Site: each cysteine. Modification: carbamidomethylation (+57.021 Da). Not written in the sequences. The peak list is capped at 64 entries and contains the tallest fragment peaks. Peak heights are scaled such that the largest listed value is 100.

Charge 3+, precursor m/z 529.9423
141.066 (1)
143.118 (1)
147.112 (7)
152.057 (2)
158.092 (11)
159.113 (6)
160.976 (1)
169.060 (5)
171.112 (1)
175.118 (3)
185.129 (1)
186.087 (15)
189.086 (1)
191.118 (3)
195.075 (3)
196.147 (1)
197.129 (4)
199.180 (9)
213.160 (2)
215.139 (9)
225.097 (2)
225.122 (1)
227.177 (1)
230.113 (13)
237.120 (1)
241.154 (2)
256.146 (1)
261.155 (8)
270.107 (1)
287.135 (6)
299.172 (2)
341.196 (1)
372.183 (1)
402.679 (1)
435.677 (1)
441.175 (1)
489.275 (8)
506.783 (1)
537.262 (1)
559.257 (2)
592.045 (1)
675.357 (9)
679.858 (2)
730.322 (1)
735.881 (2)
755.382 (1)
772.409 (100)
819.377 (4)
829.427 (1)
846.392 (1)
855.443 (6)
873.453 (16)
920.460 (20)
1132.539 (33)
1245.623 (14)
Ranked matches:
* TQILPDLRDQCTK, probability 90%
PTMs: only the fixed ones | Formula: C66H114N20O23S | Theoretical neutral mass: 1586.8086 Da | Precursor mass error: -2.2 ppm | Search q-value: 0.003 | Source protein: Uncharacterized protein ZK673.6 (ZK673.6, Q09378) | Taxon: Caenorhabditis elegans | Measured neutral mass: 1586.805 Da
Peak identities:
147.112  y1
230.113  b2
679.858  y11++
920.460  y7
1132.539  y9
1245.623  y10

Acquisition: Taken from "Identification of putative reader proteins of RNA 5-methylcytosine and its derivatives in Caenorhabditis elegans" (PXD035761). Source organism: Caenorhabditis elegans. Experimental condition: material: whole worm lysate, RNA bait pulldown; time: gravid adult; medium: NGM plates with E. coli HB101. Digestion was done with trypsin. The data come from Q Exactive. Peaks come from MaxQuant's processed lists, in which most multiply charged fragments are given as 1+.